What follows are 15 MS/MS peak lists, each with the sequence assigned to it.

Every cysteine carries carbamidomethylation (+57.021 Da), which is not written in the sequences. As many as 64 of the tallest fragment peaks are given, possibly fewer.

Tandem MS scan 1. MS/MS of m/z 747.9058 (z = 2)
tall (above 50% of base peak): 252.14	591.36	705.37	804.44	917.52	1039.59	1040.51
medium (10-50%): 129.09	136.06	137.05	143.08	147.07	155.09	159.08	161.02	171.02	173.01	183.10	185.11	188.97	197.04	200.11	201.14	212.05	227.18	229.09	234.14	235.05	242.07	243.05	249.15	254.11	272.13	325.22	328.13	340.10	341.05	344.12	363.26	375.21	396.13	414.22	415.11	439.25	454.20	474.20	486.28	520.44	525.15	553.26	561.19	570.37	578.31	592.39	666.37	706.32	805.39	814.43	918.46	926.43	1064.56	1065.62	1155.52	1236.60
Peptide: STAGNFLVNPLEPK[Label:13C(6)15N(2)]
Assignment confidence: secure
Fragment annotation: 155.09 [y1]; 161.02 [a2]; 171.02 [b2-18]; 188.97 [b2]; 234.14 [y2-18]; 242.07 [b3-18]; 252.14 [y2]; 414.22 [b5-17]; 561.19 [b6-17]; 578.31 [b6]; 591.36 [y5]; 592.39 [y5 isotope]; 705.37 [y6]; 706.32 [y6 isotope]; 804.44 [y7]; 805.39 [y7 isotope]; 917.52 [y8]; 918.46 [y8 isotope]; 1064.56 [y9]; 1065.62 [y9 isotope]

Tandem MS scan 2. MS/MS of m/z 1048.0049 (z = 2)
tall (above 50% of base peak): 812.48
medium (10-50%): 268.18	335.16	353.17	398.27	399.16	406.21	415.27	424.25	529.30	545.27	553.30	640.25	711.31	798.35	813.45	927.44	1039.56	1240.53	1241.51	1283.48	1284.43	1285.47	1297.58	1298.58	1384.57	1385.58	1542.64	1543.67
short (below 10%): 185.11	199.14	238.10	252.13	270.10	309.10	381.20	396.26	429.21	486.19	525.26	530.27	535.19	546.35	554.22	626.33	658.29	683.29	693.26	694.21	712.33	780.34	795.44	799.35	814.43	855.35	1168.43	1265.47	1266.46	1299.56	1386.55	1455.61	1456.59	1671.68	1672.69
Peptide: PGPTAESASGPSEDPSVNFLK[Label:13C(6)15N(2)]
Assignment confidence: secure
Fragment annotation: 252.13 [b3]; 268.18 [y2]; 335.16 [b4-18]; 353.17 [b4]; 396.26 [a5]; 398.27 [y3-17]; 406.21 [b5-18]; 415.27 [y3]; 424.25 [b5]; 525.26 [a6]; 529.30 [y4]; 530.27 [y4 isotope]; 535.19 [b6-18]; 553.30 [b6]; 554.22 [b6 isotope]; 640.25 [b7]; 683.29 [a8]; 693.26 [b8-18]; 711.31 [b8]; 780.34 [b9-18]; 795.44 [y7-17]; 798.35 [b9]; 799.35 [b9 isotope]; 812.48 [y7]; 813.45 [y7 isotope]; 855.35 [b10]; 927.44 [y8]; 1168.43 [b13]; 1240.53 [y11]; 1241.51 [y11 isotope]; 1265.47 [b14-18]; 1266.46 [b14-18 isotope]; 1283.48 [b14]; 1284.43 [b14 isotope]; 1297.58 [y12]; 1298.58 [y12 isotope]; 1384.57 [y13]; 1385.58 [y13 isotope]; 1455.61 [y14]; 1456.59 [y14 isotope]; 1542.64 [y15]; 1543.67 [y15 isotope]; 1671.68 [y16]; 1672.69 [y16 isotope]

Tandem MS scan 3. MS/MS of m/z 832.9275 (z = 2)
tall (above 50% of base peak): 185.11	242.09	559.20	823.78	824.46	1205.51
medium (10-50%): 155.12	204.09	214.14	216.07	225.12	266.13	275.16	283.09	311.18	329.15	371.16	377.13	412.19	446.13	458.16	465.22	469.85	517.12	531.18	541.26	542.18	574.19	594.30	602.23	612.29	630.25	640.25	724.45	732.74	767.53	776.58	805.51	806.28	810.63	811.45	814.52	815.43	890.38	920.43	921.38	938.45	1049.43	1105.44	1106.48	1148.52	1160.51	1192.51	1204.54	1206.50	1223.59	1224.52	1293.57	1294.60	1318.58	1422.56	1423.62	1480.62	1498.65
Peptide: LSQIGVENTEENR[Label:13C(6)15N(4)]R[Label:13C(6)15N(4)]
Assignment confidence: secure
Fragment annotation: 185.11 [y1]; 311.18 [b3-18]; 329.15 [b3]; 465.22 [y3]; 469.85 [y7^2]; 594.30 [y4]; 612.29 [y10^2]; 776.58 [y13^2]; 823.78 [prec-18^2]; 920.43 [y7-18]; 921.38 [y7-18 isotope]; 938.45 [y7]; 1148.52 [y9-18]; 1223.59 [y10]; 1224.52 [y10 isotope]; 1318.58 [y11-18]; 1480.62 [b13]

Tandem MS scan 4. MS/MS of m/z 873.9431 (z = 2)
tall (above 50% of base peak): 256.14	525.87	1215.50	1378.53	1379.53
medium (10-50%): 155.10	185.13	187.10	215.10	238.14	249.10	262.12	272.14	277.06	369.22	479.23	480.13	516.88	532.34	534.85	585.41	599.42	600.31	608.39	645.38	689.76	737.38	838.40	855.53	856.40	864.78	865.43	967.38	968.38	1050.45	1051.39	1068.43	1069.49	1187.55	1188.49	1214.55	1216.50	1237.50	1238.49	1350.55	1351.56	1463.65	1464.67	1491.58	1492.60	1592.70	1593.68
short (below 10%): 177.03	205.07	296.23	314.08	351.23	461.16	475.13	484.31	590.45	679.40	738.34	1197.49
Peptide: R[Label:13C(6)15N(4)]GQQQETETFYLTK[Label:13C(6)15N(2)]
Assignment confidence: secure
Fragment annotation: 155.10 [y1]; 238.14 [y2-18]; 256.14 [y2]; 351.23 [y3-18]; 369.22 [y3]; 480.13 [b4]; 484.31 [b8^2]; 532.34 [y4]; 534.85 [b9^2]; 608.39 [b5 or b10^2]; 679.40 [y5]; 737.38 [b6]; 738.34 [b6 isotope]; 838.40 [b7]; 864.78 [prec-18^2]; 967.38 [b8]; 968.38 [b8 isotope]; 1050.45 [b9-18]; 1068.43 [b9]; 1069.49 [b9 isotope]; 1197.49 [b10-18]; 1215.50 [b10]; 1216.50 [b10 isotope]; 1378.53 [b11]; 1379.53 [b11 isotope]; 1491.58 [b12]; 1492.60 [b12 isotope]; 1592.70 [b13]; 1593.68 [b13 isotope]

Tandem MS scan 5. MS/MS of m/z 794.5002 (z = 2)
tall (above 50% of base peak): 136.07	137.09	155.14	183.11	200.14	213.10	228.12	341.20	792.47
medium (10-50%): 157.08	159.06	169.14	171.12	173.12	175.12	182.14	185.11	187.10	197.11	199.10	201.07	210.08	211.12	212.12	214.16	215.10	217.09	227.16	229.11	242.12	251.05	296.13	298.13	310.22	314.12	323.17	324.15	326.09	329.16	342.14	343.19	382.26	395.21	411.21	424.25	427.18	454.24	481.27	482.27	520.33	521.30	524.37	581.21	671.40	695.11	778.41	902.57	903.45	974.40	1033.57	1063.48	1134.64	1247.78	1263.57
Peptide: QVILTLQPTLVAVGK[Label:13C(6)15N(2)]
Assignment confidence: secure
Fragment annotation: 155.14 [y1]; 200.14 [a2]; 210.08 [b2-18]; 212.12 [y2]; 228.12 [b2]; 323.17 [b3-18]; 324.15 [b3-17]; 341.20 [b3]; 382.26 [y4]; 454.24 [b4]; 481.27 [y5]; 778.41 [b7-18]; 792.47 [y8]; 902.57 [y9-18]; 1033.57 [y10]; 1134.64 [y11]; 1247.78 [y12]

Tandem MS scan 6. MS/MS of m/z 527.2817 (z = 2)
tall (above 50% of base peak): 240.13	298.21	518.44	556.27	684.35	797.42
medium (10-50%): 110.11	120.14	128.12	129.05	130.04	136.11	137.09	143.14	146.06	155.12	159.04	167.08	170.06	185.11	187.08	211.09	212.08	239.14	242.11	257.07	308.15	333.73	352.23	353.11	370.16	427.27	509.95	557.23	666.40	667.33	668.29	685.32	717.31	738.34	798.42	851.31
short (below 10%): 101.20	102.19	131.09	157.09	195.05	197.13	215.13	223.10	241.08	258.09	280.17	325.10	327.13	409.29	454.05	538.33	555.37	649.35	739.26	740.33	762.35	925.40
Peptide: QQLQEELR[Label:13C(6)15N(4)]
Assignment confidence: secure
Fragment annotation: 101.20 [a1]; 167.08 [y1-18]; 185.11 [y1]; 239.14 [b2-18]; 240.13 [b2-17]; 257.07 [b2]; 280.17 [y2-18]; 298.21 [y2]; 352.23 [b3-18]; 353.11 [b3-17]; 370.16 [b3]; 427.27 [y3]; 518.44 [prec-18^2]; 556.27 [y4]; 557.23 [y4 isotope]; 667.33 [y5-17]; 668.29 [y5-17 isotope]; 684.35 [y5]; 685.32 [y5 isotope]; 738.34 [b6-18]; 797.42 [y6]; 798.42 [y6 isotope]; 925.40 [y7]

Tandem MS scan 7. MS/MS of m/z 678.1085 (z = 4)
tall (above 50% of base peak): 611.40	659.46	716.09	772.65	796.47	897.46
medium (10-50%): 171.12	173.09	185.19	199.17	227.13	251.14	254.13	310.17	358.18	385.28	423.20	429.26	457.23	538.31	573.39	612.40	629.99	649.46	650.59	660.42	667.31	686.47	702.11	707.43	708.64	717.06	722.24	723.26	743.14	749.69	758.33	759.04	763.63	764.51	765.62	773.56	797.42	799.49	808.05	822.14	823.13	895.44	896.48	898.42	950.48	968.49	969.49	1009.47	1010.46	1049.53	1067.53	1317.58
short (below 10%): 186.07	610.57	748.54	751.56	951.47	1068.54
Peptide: TAHLDEEVNK[Label:13C(6)15N(2)]GDILVVATGQPEMVK[Label:13C(6)15N(2)]
Assignment confidence: secure
Fragment annotation: 173.09 [b2]; 254.13 [y2]; 310.17 [b3]; 385.28 [y3]; 423.20 [b4]; 538.31 [b5]; 573.39 [b10^2]; 611.40 [y5]; 612.40 [y5 isotope]; 659.46 [b12^2]; 667.31 [b6]; 716.09 [b13^2]; 772.65 [b14^2]; 796.47 [y7]; 797.42 [y7 isotope]; 822.14 [b15^2]; 895.44 [b8]; 896.48 [b8 isotope]; 897.46 [y8]; 898.42 [y8 isotope]; 950.48 [y9-18]; 968.49 [y9]; 969.49 [y9 isotope]; 1009.47 [b9]; 1010.46 [b9 isotope]; 1049.53 [y10-18]; 1067.53 [y10]; 1068.54 [y10 isotope]; 1317.58 [b12]

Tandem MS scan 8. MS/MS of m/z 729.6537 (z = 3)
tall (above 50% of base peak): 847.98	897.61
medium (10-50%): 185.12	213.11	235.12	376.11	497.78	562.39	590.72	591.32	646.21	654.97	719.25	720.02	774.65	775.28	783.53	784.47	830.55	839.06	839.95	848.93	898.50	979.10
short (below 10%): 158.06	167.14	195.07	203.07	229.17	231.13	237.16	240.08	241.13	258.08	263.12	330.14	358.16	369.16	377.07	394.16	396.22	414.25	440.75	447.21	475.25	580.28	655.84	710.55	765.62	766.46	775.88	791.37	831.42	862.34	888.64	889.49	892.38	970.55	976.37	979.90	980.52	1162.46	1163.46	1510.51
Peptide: ETYVEQEQGENANDR[Label:13C(6)15N(4)]NDR[Label:13C(6)15N(4)]
Assignment confidence: secure
Fragment annotation: 167.14 [y1-18]; 185.12 [y1]; 203.07 [a2]; 213.11 [b2-18]; 231.13 [b2]; 376.11 [b3-18]; 377.07 [b3-18 isotope]; 394.16 [b3]; 396.22 [y3-18]; 414.25 [y3]; 475.25 [b4-18]; 497.78 [y8^2]; 562.39 [y9^2 or y4-18]; 580.28 [y4]; 590.72 [y10^2]; 654.97 [y11^2]; 710.55 [y12-18^2]; 719.25 [y12^2]; 774.65 [y13-18^2 or y13-17^2]; 783.53 [y13^2]; 791.37 [y6-18]; 839.06 [y14-18^2]; 847.98 [y14^2]; 897.61 [y15^2]; 976.37 [y8-18]; 979.10 [y16^2]; 1162.46 [y10-18]; 1163.46 [y10-18 isotope]

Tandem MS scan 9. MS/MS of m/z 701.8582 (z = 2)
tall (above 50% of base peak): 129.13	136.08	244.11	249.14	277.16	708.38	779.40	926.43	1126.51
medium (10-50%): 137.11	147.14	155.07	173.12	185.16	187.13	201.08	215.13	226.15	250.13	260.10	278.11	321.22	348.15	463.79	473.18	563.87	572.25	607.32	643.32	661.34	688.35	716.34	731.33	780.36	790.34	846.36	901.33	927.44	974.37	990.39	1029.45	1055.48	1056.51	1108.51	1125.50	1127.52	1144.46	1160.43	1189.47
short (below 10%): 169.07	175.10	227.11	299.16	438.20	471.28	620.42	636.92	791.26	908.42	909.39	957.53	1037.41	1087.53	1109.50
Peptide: YLAEFATGNDR[Label:13C(6)15N(4)]K[Label:13C(6)15N(2)]
Assignment confidence: secure
Fragment annotation: 155.07 [y1]; 249.14 [a2]; 277.16 [b2]; 321.22 [y2]; 348.15 [b3]; 463.79 [y8^2]; 563.87 [y10^2]; 607.32 [y5]; 620.42 [y11^2]; 708.38 [y6]; 779.40 [y7]; 780.36 [y7 isotope]; 908.42 [y8-18]; 909.39 [y8-17]; 926.43 [y8]; 927.44 [y8 isotope]; 1055.48 [y9]; 1056.51 [y9 isotope]; 1108.51 [y10-18]; 1126.51 [y10]; 1127.52 [y10 isotope]

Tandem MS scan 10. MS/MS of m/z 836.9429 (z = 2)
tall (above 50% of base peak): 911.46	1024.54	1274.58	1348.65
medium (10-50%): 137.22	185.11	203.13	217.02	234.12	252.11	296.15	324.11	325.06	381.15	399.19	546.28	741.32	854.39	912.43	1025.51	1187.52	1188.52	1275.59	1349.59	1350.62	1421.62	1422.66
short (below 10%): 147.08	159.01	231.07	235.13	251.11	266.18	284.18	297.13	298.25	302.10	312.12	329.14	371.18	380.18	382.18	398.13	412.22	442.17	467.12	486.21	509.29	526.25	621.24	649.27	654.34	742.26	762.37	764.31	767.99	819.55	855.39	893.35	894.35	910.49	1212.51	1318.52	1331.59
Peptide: DK[Label:13C(6)15N(2)]FSYIGLSQNNLR[Label:13C(6)15N(4)]
Assignment confidence: secure
Fragment annotation: 185.11 [y1]; 234.12 [b2-18]; 252.11 [b2]; 371.18 [a3]; 381.15 [b3-18]; 399.19 [b3]; 412.22 [y3]; 486.21 [b4]; 509.29 [y4-17]; 526.25 [y4]; 621.24 [a5]; 649.27 [b5]; 654.34 [y5]; 741.32 [y6]; 742.26 [y6 isotope]; 762.37 [b6]; 819.55 [b7]; 854.39 [y7]; 855.39 [y7 isotope]; 893.35 [y8-18]; 911.46 [y8]; 912.43 [y8 isotope]; 1024.54 [y9]; 1025.51 [y9 isotope]; 1187.52 [y10]; 1188.52 [y10 isotope]; 1274.58 [y11]; 1275.59 [y11 isotope]; 1421.62 [y12]; 1422.66 [y12 isotope]

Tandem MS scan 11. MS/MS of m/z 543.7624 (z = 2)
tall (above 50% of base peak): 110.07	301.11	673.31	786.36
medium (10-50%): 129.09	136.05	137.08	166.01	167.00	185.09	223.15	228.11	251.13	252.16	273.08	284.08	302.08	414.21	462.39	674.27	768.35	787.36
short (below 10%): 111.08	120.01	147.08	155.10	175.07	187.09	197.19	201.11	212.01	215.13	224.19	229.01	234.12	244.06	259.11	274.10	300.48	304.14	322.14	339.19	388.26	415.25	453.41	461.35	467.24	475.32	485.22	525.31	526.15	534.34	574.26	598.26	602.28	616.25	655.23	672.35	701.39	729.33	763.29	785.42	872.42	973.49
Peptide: YHLGMYHR[Label:13C(6)15N(4)]
Assignment confidence: secure
Fragment annotation: 110.07 [imm(H)]; 185.09 [y1]; 273.08 [a2]; 301.11 [b2]; 304.14 [y2-18]; 322.14 [y2]; 414.21 [b3]; 415.25 [b3 isotope]; 462.39 [y7^2]; 467.24 [y3-18]; 485.22 [y3]; 574.26 [a5]; 598.26 [y4-18]; 602.28 [b5]; 616.25 [y4]; 673.31 [y5]; 674.27 [y5 isotope]; 768.35 [y6-18]; 786.36 [y6]; 787.36 [y6 isotope]

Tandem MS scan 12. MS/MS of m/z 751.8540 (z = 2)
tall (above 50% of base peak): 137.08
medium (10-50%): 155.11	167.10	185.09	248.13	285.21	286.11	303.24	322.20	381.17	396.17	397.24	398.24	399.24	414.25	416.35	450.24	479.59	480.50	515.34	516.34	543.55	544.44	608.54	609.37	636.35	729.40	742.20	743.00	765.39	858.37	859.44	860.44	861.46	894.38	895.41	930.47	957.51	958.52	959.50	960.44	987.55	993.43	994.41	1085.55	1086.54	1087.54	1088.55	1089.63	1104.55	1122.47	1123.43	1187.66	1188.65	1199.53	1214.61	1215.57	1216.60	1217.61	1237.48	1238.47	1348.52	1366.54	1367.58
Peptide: K[Label:13C(6)15N(2)]EDEVEEWQHR[Label:13C(6)15N(4)]
Assignment confidence: secure
Fragment annotation: 167.10 [y1-18]; 185.09 [y1]; 248.13 [b2-18]; 322.20 [y2]; 381.17 [b3]; 450.24 [y3]; 636.35 [y4]; 743.00 [prec-18^2]; 765.39 [y5]; 894.38 [y6]; 895.41 [y6 isotope]; 993.43 [y7]; 994.41 [y7 isotope]; 1122.47 [y8]; 1123.43 [y8 isotope]; 1237.48 [y9]; 1238.47 [y9 isotope]; 1348.52 [y10-18]; 1366.54 [y10]

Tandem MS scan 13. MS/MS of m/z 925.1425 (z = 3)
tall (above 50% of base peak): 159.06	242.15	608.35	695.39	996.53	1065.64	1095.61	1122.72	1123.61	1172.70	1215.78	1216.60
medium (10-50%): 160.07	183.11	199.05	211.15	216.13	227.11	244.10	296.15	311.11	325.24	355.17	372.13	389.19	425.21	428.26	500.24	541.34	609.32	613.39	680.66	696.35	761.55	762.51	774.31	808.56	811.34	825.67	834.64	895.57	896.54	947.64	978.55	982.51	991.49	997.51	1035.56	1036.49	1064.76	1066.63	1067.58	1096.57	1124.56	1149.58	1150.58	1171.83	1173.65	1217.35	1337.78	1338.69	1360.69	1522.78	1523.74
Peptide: NEQQLFYISQPGSSVVTSLSPGEAVK[Label:13C(6)15N(2)]
Assignment confidence: secure
Fragment annotation: 216.13 [a2]; 244.10 [b2]; 325.24 [y3]; 355.17 [b3-17]; 372.13 [b3]; 500.24 [b4]; 608.35 [y6]; 609.32 [y6 isotope]; 613.39 [b5]; 695.39 [y7]; 696.35 [y7 isotope]; 808.56 [y8]; 895.57 [y9]; 896.54 [y9 isotope]; 996.53 [y10]; 997.51 [y10 isotope]; 1036.49 [b8]; 1095.61 [y11]; 1096.57 [y11 isotope]; 1522.78 [y16]; 1523.74 [y16 isotope]

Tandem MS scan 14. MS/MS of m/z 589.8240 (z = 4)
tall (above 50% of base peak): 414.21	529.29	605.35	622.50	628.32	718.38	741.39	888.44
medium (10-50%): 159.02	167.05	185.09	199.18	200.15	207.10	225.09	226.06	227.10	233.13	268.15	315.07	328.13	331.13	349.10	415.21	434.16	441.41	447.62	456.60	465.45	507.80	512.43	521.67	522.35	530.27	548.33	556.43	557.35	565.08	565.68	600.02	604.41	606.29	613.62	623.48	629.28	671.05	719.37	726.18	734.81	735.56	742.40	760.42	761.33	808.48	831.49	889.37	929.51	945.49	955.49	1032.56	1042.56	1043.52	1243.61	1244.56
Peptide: WK[Label:13C(6)15N(2)]R[Label:13C(6)15N(4)]PTELLSNPQFIVDGATR[Label:13C(6)15N(4)]
Assignment confidence: secure
Fragment annotation: 159.02 [imm(W)]; 167.05 [y1-18]; 185.09 [y1]; 268.15 [y2-18]; 414.21 [y4]; 415.21 [y4 isotope]; 465.45 [b7^2]; 529.29 [y5]; 530.27 [y5 isotope]; 548.33 [y10-18^2]; 557.35 [y10^2]; 605.35 [y11-18^2]; 622.50 [b10^2]; 628.32 [y6]; 629.28 [y6 isotope]; 671.05 [b11^2]; 734.81 [b12^2]; 741.39 [y7]; 742.40 [y7 isotope]; 808.48 [b13^2]; 888.44 [y8]; 889.37 [y8 isotope]; 929.51 [b7]; 1042.56 [b8]; 1043.52 [b8 isotope]; 1243.61 [b10]; 1244.56 [b10 isotope]

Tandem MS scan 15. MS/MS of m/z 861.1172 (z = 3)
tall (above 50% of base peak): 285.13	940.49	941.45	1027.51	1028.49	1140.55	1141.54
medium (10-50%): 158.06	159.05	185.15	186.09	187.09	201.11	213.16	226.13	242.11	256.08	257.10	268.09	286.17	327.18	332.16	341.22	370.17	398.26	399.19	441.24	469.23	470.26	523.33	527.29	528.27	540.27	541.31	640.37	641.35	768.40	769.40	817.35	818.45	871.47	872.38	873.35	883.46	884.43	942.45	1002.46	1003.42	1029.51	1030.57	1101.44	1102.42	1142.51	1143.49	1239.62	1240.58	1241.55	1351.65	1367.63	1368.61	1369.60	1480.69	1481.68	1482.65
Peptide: NAVLAAMAEMVLQVLSGDQLEAAAR[Label:13C(6)15N(4)]
Assignment confidence: secure
Fragment annotation: 158.06 [a2]; 185.15 [y1]; 186.09 [b2]; 256.08 [y2]; 268.09 [b3-17]; 285.13 [b3]; 327.18 [y3]; 398.26 [y4 or b4]; 441.24 [a5]; 469.23 [b5]; 523.33 [b6-17]; 527.29 [y5]; 540.27 [b6]; 640.37 [y6]; 768.40 [y7]; 871.47 [b9]; 883.46 [y8]; 940.49 [y9]; 1002.46 [b10]; 1027.51 [y10]; 1028.49 [b20^2]; 1101.44 [b11]; 1140.55 [y11]; 1239.62 [y12]; 1367.63 [y13]; 1480.69 [y14]

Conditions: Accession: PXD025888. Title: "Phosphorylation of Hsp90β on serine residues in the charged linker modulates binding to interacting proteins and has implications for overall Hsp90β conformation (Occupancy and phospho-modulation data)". The sample is from Homo sapiens. Spectra from Orbitrap Fusion. The fragment scans are low resolution (about ±0.5 m/z).